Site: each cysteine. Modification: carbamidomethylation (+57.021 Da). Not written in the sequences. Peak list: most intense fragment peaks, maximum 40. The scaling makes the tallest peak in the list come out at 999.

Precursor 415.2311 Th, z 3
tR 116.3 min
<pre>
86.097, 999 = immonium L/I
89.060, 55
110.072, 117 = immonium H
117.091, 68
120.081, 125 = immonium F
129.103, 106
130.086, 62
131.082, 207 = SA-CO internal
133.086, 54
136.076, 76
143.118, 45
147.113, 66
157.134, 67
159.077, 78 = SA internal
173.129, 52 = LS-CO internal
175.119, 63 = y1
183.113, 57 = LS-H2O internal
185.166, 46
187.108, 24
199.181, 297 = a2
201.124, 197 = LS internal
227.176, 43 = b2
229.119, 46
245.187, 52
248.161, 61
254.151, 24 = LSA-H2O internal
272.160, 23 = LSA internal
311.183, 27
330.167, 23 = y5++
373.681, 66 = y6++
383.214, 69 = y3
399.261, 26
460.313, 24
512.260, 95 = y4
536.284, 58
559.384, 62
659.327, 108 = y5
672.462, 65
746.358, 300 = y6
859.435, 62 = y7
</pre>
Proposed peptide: LLSAISFEHAR (0.99)
PTMs: none
Calculated mass: 1242.6721 Da
Mass error: -0.5 ppm
Intensity explained: 73%
Backbone bonds with an ion: 7 of 10
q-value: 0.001
From protein: Membrane protein insertase YidC (yidC, A0A1A9HG50)
Taxon: Helicobacter pylori
Measured neutral mass: 1242.671 Da
Cleavage: one end was not made by the enzyme

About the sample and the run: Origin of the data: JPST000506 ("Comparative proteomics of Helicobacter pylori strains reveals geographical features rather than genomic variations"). Experimental condition: organism: Helicobacter pylori. Peptides were generated by digestion with trypsin.